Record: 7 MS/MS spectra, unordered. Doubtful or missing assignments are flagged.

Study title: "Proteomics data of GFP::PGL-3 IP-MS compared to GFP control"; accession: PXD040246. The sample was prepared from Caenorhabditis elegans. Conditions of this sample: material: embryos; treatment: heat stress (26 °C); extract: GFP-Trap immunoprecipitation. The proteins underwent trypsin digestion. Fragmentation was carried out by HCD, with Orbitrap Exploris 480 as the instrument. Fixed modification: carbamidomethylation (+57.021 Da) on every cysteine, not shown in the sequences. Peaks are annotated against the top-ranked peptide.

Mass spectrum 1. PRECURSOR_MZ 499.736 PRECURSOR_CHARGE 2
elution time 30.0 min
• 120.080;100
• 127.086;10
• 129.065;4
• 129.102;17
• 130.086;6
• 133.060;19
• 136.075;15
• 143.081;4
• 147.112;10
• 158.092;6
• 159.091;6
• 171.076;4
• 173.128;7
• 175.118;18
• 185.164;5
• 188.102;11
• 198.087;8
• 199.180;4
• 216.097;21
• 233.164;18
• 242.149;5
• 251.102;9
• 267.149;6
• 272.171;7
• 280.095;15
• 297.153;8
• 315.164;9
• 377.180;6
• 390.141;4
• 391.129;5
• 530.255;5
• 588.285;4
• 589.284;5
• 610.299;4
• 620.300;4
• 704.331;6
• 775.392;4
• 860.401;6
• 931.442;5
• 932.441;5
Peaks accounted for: no ion series assigned
Putative IDs: no reliable match

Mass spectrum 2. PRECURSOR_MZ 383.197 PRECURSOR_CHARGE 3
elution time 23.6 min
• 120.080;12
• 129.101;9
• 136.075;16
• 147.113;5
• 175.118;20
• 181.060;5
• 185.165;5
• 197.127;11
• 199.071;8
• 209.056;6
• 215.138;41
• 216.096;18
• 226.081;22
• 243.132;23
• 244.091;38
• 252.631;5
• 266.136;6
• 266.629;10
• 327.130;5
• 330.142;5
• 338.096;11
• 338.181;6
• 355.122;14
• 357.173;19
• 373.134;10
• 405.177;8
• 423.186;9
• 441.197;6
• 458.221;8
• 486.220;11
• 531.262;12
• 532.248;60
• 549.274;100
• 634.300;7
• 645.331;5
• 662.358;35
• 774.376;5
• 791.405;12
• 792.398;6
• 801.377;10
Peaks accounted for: no ion series assigned
Putative IDs: no confident match

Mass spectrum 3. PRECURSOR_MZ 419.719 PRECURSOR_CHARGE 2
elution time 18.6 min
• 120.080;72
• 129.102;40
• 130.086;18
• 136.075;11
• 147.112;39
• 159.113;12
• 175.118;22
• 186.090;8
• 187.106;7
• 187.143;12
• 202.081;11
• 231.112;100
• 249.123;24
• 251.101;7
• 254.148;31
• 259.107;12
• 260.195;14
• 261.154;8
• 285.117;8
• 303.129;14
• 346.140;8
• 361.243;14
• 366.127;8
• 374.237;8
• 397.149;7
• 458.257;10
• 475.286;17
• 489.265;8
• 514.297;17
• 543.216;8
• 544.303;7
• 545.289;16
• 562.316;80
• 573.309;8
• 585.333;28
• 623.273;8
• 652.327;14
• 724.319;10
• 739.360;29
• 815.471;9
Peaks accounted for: 129.102 = y1-H2O; 147.112 = y1; 739.360 = y6; 130.086 = y1-NH3; 652.327 = y5; 159.113 = a2; 136.075 = Y immonium; 261.154 = y2; 374.237 = y3; 489.265 = y4; 187.106 = b2
Putative IDs:
1) VSYDLNK [strong]
Mods: none
Calculated mass: 837.4232 Da
Bonds covered: 6 of 6
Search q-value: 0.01

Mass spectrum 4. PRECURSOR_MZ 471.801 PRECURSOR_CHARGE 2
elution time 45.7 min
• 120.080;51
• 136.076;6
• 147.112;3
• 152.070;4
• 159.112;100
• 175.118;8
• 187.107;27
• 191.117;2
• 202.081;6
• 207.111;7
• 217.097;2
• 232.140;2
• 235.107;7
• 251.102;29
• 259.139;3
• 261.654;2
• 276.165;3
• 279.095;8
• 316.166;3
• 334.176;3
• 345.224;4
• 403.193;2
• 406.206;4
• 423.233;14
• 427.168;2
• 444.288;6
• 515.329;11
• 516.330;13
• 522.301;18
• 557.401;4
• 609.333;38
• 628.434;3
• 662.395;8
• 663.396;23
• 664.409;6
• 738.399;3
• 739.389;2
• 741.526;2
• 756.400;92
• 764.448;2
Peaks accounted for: 202.081 = b2; 557.401 = y5; 628.434 = y6; 147.112 = y1; 741.526 = y7
Putative IDs:
1) SNLALALIK [weak]

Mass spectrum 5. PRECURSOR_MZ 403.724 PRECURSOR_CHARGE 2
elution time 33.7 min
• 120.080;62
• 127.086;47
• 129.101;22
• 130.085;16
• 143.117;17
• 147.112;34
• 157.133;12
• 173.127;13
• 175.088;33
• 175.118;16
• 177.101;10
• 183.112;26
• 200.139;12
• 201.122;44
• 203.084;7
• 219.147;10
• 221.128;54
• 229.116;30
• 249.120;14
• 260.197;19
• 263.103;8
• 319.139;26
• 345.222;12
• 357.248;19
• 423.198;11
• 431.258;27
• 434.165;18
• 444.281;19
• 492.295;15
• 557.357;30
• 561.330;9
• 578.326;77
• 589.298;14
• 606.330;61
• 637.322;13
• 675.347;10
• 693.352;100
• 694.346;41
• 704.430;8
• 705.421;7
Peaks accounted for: 693.352 = y6; 578.326 = y5; 120.080 = F immonium; 201.122 = a2; 147.112 = y1; 229.116 = b2; 431.258 = y4; 319.139 = FGN internal; 129.101 = y1-H2O; 260.197 = y2; 434.165 = DFGN internal; 130.085 = y1-NH3; 675.347 = y6-H2O; 263.103 = DF internal
Putative IDs:
1) LDFGNIK [strong]
Mods: none
Calculated mass: 805.4334 Da
Bonds covered: 5 of 6
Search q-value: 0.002

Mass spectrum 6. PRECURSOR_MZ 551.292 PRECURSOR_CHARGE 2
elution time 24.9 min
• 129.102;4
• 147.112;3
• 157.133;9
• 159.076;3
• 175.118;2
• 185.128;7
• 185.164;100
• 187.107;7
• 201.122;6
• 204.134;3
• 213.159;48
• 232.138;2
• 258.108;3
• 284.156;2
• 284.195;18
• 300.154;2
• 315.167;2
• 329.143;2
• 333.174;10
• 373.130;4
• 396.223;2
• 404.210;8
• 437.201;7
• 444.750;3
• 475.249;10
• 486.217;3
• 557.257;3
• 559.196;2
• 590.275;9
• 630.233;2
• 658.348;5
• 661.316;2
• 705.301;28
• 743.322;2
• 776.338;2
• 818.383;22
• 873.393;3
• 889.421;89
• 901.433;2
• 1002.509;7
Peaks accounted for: 185.164 = a2; 889.421 = y9; 213.159 = b2; 818.383 = y8; 284.195 = b3; 157.133 = LA-CO internal; 1002.509 = y10; 185.128 = LA internal; 129.102 = y1-H2O; 373.130 = AEGD internal; 258.108 = AEG internal; 147.112 = y1; 300.154 = VAE internal
Putative IDs:
1) VLAEGDAVAEK [weak]

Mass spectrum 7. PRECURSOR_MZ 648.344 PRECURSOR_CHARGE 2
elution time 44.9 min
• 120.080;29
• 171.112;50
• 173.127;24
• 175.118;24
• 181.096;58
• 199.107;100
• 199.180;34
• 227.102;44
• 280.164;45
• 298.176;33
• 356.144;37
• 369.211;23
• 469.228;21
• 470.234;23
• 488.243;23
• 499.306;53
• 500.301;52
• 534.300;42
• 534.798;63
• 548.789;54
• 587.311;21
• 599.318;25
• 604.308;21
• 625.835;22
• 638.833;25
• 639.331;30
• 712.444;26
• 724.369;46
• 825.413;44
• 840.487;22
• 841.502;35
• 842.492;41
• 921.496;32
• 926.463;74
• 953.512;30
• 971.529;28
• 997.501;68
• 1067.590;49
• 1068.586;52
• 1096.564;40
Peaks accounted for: no ion series assigned
Putative IDs: unassigned